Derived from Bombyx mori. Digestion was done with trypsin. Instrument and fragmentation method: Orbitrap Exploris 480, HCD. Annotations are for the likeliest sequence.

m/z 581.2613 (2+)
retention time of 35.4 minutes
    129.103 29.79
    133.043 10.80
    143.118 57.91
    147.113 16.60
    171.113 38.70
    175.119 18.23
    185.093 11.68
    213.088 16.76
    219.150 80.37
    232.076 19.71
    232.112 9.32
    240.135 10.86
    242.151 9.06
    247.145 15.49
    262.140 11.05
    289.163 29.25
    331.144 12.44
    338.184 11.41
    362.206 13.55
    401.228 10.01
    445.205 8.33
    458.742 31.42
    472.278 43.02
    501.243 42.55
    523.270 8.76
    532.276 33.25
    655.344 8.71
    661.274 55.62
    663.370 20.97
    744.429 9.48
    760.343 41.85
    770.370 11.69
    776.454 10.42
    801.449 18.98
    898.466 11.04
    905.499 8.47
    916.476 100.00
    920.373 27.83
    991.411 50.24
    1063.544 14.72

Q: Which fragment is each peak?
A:
y1: 175.119
y3: 289.163
y6^2+: 331.144
y7: 760.343
y8: 920.373
y9: 991.411
b2: 171.113
b3: 242.151
a2: 143.118
Imm-C(cam): 133.043

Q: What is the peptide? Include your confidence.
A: AVAC[+57.0215]VC[+57.0215]PDGGR (99%)